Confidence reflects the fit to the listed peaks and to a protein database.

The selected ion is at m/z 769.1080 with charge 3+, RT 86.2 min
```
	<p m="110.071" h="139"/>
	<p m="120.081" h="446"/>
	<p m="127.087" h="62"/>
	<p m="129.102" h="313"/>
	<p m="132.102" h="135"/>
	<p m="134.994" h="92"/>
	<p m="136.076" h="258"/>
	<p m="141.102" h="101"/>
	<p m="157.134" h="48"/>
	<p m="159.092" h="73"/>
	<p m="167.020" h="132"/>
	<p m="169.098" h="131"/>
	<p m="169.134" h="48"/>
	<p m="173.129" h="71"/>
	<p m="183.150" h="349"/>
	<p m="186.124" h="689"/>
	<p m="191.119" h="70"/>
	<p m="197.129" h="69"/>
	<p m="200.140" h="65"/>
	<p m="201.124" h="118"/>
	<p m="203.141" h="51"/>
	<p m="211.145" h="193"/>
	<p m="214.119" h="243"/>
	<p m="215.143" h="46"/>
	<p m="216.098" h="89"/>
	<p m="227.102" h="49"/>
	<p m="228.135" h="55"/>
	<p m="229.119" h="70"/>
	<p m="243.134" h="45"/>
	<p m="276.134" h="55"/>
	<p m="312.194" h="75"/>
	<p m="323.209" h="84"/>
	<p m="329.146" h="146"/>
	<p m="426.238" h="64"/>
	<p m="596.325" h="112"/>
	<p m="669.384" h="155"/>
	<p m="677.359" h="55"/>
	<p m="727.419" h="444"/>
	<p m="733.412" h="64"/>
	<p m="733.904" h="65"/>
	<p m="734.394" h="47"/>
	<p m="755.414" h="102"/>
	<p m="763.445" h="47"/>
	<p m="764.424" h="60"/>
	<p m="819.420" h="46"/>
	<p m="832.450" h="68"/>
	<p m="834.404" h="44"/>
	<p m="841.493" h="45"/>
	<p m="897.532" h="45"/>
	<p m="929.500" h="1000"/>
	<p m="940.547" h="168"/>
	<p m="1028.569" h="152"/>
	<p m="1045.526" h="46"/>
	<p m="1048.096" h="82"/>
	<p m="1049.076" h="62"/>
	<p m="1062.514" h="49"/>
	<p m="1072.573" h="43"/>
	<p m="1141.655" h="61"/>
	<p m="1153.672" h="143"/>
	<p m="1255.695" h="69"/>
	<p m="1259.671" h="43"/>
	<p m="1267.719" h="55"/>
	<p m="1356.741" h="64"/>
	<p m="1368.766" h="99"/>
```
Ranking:
1. PLTNPELFQRVGIIPPKGCLL | very likely, 90%
Elemental formula: C107H177N27O27S
Calculated monoisotopic mass: 2304.3028 Da
Precursor error: -0.3 ppm
Explained intensity: 27%
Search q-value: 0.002
Taxon: Homo sapiens
Order not fixed by the main ion series: P1-L2, P5-I13, P15-L20
Matched peaks: y1 132.102 | y7 727.419 | y17++ 940.547 | y19++ 1048.096 | b2 211.145 | b3 312.194 | b4 426.238 | b13++ 733.412 | a2 183.150 | PPK internal 323.209 | PPKGCL internal 596.325 | Imm-F 120.081

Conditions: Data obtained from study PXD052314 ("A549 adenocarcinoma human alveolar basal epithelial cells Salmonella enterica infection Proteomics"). The study's record names Escherichia coli and Homo sapiens. Recorded for this sample: strain: A549; material: cells. The spectra come from peptides that were not subjected to protease digestion. Instrument: Orbitrap Exploris 480; fragmentation: HCD.